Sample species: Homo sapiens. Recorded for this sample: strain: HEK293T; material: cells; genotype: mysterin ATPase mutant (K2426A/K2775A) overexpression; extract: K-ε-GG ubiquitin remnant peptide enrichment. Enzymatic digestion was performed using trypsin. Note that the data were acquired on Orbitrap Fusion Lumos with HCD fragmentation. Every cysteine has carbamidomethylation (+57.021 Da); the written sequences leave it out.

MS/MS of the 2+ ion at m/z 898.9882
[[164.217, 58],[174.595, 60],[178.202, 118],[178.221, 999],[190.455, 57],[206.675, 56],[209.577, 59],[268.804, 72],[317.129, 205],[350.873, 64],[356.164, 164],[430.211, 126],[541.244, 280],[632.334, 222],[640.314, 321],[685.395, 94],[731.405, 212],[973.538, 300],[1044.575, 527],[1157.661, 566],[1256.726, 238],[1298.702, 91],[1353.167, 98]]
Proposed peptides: {"(pyro)-QLMGQVLAK(gg)VTENLR": "99%"}
Molecular formula: C77H133N23O24S
Error: +0.2 ppm
Bonds covered: 7 of 14
Organism: Homo sapiens
Precursor neutral mass: 1795.962 Da
Stretches of unproven order: Q1-M3, G4-Q5, T11-R15
Annotation:
int(MGQ) 317.13
b(3) 356.16
int(LMGQ) 430.21
b(5) 541.24
y(5) 632.33
b(6) 640.31
y(6) 731.41
y(7) 973.54
y(8) 1044.58
y(9) 1157.66
y(10) 1256.73